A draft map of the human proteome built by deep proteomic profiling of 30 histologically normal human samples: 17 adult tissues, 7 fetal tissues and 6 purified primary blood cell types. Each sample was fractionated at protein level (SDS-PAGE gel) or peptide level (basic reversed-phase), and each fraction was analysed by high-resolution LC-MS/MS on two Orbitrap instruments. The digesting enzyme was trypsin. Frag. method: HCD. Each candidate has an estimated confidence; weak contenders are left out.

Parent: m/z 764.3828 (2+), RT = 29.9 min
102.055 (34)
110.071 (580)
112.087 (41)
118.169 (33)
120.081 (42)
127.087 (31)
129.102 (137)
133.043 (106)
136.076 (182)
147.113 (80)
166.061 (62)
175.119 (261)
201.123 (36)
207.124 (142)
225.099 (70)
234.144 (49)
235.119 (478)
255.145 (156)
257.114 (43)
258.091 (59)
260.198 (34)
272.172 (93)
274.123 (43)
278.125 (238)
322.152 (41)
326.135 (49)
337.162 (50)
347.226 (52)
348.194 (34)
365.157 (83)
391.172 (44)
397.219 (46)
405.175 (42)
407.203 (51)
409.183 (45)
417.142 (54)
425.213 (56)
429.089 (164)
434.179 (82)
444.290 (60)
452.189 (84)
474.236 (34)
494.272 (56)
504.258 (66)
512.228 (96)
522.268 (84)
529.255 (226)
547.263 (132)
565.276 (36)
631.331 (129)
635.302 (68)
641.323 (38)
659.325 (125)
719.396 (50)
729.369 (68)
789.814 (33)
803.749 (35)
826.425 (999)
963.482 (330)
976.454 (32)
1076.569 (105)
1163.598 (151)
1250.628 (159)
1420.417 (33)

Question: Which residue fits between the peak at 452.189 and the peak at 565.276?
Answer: Delta = 113.087; match: leucine or isoleucine (L/I) (residue mass 113.084).

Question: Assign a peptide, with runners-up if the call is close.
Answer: [Carbamyl]-PHSSLHPSIPC[Carbamidomethyl]PR
Probability correct: 90%

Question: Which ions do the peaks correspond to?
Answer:
immonium H	110.071
immonium R-NH3	112.087
immonium C(cam)	133.043
y1	175.119
int SL	201.123
int HP-CO	207.124
int HS	225.099
int HP	235.119
y2-NH3	255.145
int PC[Carbamidomethyl]	258.091
y2	272.172
b2	278.125
int HPS	322.152
a3	337.162
b3	365.157
int HSSL	425.213
b4-H2O	434.179
b4	452.189
y4-NH3	512.228
y4	529.255
b5-H2O	547.263
b5	565.276
y6	729.369
y7	826.425
y8	963.482
y9	1076.569
y10	1163.598
y11	1250.628

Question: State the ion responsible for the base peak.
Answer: m/z 826.425 is labelled y7, which refers to the last 7 residues (PSIPCPR), charge 1+.

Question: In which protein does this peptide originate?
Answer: Stimulator of interferon genes protein (STING1, Q86WV6), residues 2 to 14.